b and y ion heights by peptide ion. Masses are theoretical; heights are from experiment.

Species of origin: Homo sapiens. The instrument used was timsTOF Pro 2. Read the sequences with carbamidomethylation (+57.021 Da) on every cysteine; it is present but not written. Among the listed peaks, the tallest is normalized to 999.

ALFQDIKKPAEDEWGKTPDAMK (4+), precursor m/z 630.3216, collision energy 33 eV
Peak: 278.153 / 643 y2
Peak: 332.197 / 675 b3
Peak: 349.190 / 573 y3
Peak: 460.255 / 675 b4
Peak: 517.260 / 726 y9++
Peak: 561.270 / 573 y5
Peak: 575.282 / 387 b5
Peak: 581.782 / 999 y10++
Peak: 678.862 / 482 b12++
Peak: 787.861 / 525 y14++
Peak: 790.413 / 284 y7
Peak: 847.434 / 517 y8
Peak: 1030.012 / 316 y18++
Peak: 1033.514 / 560 y9

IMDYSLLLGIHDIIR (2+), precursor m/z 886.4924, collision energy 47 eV
Peak: 245.132 / 773 b2
Peak: 288.203 / 341 y2
Peak: 401.287 / 557 y3
Peak: 516.314 / 598 y4
Peak: 610.254 / 758 b5
Peak: 653.373 / 613 y5
Peak: 723.338 / 316 b6
Peak: 766.457 / 492 y6
Peak: 823.478 / 999 y7
Peak: 836.422 / 221 b7
Peak: 936.562 / 432 y8
Peak: 1006.528 / 467 b9
Peak: 1049.647 / 537 y9
Peak: 1162.731 / 356 y10
Peak: 1249.763 / 402 y11
Peak: 1527.853 / 532 y13

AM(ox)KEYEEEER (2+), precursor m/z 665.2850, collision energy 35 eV
Peak: 347.175 / 464 b3
Peak: 476.217 / 591 b4
Peak: 562.247 / 999 y4
Peak: 691.289 / 895 y5
Peak: 768.323 / 471 b6
Peak: 854.353 / 536 y6
Peak: 983.395 / 431 y7
Peak: 1111.490 / 400 y8

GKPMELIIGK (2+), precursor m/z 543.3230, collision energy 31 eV
Peak: 430.302 / 969 y4
Peak: 543.260 / 875 b5
Peak: 543.386 / 668 y5
Peak: 656.344 / 438 b6
Peak: 672.429 / 609 y6
Peak: 803.470 / 757 y7
Peak: 882.512 / 656 b8
Peak: 900.522 / 999 y8

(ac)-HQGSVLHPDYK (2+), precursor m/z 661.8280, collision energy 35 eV
Peak: 425.203 / 999 y3
Peak: 871.467 / 612 y7
Peak: 958.499 / 640 y8
Peak: 1013.480 / 492 b9
Peak: 1015.521 / 387 y9

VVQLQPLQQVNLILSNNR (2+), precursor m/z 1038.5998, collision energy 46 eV
Peak: 199.144 / 438 b2
Peak: 327.203 / 308 b3
Peak: 403.205 / 195 y3
Peak: 440.287 / 553 b4
Peak: 490.237 / 200 y4
Peak: 568.345 / 999 b5
Peak: 603.321 / 403 y5
Peak: 665.398 / 393 b6
Peak: 716.405 / 238 y6
Peak: 778.482 / 298 b7
Peak: 829.489 / 411 y7
Peak: 906.541 / 280 b8
Peak: 943.532 / 188 y8
Peak: 1034.599 / 300 b9
Peak: 1042.600 / 263 y9
Peak: 1133.668 / 143 b10
Peak: 1170.659 / 230 y10
Peak: 1247.711 / 333 b11
Peak: 1298.718 / 250 y11
Peak: 1360.795 / 85 b12
Peak: 1411.802 / 195 y12
Peak: 1473.879 / 235 b13
Peak: 1508.854 / 223 y13
Peak: 1586.963 / 85 b14
Peak: 1636.913 / 228 y14

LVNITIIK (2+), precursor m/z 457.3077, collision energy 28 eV
Peak: 260.197 / 290 y2
Peak: 327.203 / 154 b3
Peak: 373.281 / 216 y3
Peak: 440.287 / 280 b4
Peak: 474.329 / 360 y4
Peak: 541.334 / 538 b5
Peak: 587.413 / 402 y5
Peak: 701.456 / 999 y6
Peak: 800.524 / 305 y7

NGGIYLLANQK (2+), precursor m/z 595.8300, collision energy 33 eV
Peak: 229.093 / 481 b3
Peak: 389.214 / 563 y3
Peak: 460.251 / 399 y4
Peak: 505.241 / 428 b5
Peak: 573.336 / 872 y5
Peak: 618.325 / 485 b6
Peak: 686.420 / 436 y6
Peak: 849.483 / 999 y7
Peak: 962.567 / 201 y8
Peak: 1019.588 / 263 y9
Peak: 1076.610 / 288 y10

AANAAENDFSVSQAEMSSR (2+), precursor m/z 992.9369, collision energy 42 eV
Peak: 328.162 / 887 b4
Peak: 349.183 / 650 y3
Peak: 480.223 / 550 y4
Peak: 528.241 / 414 b6
Peak: 609.266 / 828 y5
Peak: 642.284 / 479 b7
Peak: 680.303 / 585 y6
Peak: 757.311 / 408 b8
Peak: 808.362 / 514 y7
Peak: 895.394 / 455 y8
Peak: 904.380 / 402 b9
Peak: 991.412 / 999 b10
Peak: 994.462 / 343 y9
Peak: 1081.494 / 668 y10
Peak: 1090.480 / 384 b11
Peak: 1228.563 / 556 y11
Peak: 1305.571 / 384 b13
Peak: 1343.590 / 739 y12
Peak: 1457.633 / 296 y13
Peak: 1505.650 / 497 b15
Peak: 1586.675 / 124 y14

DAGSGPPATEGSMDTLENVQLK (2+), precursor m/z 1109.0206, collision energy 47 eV
Peak: 388.255 / 823 y3
Peak: 582.252 / 506 b7
Peak: 601.367 / 380 y5
Peak: 653.289 / 697 b8
Peak: 730.409 / 859 y6
Peak: 754.337 / 837 b9
Peak: 883.379 / 190 b10
Peak: 940.401 / 647 b11
Peak: 944.541 / 302 y8
Peak: 1190.609 / 894 y10
Peak: 1273.500 / 999 b14
Peak: 1334.662 / 584 y12
Peak: 1487.632 / 506 b16